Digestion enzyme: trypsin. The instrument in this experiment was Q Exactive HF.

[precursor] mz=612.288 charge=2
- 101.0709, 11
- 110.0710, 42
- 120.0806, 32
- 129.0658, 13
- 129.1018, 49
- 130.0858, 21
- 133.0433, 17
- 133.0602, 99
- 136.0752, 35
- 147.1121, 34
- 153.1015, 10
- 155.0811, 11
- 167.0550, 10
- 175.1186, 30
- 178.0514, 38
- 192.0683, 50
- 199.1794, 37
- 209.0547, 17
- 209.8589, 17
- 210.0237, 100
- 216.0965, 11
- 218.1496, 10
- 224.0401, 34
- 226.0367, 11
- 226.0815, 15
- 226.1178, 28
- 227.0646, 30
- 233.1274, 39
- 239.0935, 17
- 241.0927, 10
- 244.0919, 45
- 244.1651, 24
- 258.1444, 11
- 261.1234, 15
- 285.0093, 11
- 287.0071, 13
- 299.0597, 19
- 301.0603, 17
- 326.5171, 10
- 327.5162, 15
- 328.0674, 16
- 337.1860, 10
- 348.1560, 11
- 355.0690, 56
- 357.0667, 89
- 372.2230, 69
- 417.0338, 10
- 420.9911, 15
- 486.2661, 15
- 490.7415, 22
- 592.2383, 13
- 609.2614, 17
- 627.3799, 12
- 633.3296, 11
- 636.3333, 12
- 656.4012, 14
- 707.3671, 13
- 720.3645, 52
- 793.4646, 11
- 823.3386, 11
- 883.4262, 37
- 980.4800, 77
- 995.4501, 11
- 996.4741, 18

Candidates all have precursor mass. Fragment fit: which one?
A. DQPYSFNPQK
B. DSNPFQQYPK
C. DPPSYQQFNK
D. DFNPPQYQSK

Candidate A: DQPYSFNPQK.

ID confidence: near certain
Interpreted peaks:
m/z 980.4800: y8+
m/z 372.2230: y3+
m/z 720.3645: y6+
m/z 129.1018: y1-H2O+
m/z 244.0919: b2+
m/z 883.4262: y7+
m/z 136.0752: Imm-Y
m/z 147.1121: y1+
m/z 120.0806: Imm-F
m/z 227.0646: b2-NH3+
m/z 490.7415: y8++
m/z 130.0858: y1-NH3+
m/z 609.2614: internal PYSFN
m/z 486.2661: y4+
m/z 226.0815: b2-H2O+
m/z 101.0709: Imm-Q
m/z 348.1560: internal PYS
m/z 258.1444: y2-NH3+
m/z 216.0965: a2+
m/z 633.3296: y5+